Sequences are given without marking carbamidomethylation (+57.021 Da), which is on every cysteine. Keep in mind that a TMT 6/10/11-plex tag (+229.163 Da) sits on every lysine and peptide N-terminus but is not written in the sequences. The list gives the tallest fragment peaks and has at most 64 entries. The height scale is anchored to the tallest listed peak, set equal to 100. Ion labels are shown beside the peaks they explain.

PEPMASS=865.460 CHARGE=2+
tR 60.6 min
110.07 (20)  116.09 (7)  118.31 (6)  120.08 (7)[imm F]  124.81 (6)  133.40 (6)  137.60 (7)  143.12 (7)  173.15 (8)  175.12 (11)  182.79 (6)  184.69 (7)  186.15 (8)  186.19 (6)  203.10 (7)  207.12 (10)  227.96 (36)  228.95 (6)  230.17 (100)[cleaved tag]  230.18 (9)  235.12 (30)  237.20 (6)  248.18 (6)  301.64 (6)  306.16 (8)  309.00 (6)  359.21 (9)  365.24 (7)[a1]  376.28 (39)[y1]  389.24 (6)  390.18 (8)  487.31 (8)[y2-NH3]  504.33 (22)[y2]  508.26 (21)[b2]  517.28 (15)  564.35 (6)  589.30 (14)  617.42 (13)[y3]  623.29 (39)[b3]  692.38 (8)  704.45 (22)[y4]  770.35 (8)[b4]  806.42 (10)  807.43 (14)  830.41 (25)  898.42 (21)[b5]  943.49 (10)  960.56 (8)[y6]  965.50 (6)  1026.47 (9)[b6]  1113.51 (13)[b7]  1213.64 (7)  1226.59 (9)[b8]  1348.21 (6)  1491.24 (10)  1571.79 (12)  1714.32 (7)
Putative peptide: YDDFQQSLQK
Assignment confidence: 0.99
Modified residues: only the fixed ones; Monoisotopic mass: 1728.9088 Da; Backbone bonds with an ion: 8 of 9; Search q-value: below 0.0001; Taxon: Drosophila melanogaster; Observed mass: 1728.905 Da; Stretches of unproven order: Y1-D2

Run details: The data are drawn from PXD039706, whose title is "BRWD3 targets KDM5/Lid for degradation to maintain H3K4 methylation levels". Source species: Drosophila melanogaster. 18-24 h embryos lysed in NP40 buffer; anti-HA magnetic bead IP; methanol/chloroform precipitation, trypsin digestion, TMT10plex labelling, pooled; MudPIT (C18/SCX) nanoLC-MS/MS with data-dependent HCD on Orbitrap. Sample conditions: material: embryos; time: 18-24 h after egg laying; extract: anti-HA immunoprecipitation; mixed conditions: BRWD3-HA IP and Oregon-R control IP, 3 replicates each. Peptides were produced with trypsin as the protease. Peptides were fragmented with HCD and the spectra were recorded on Orbitrap Fusion.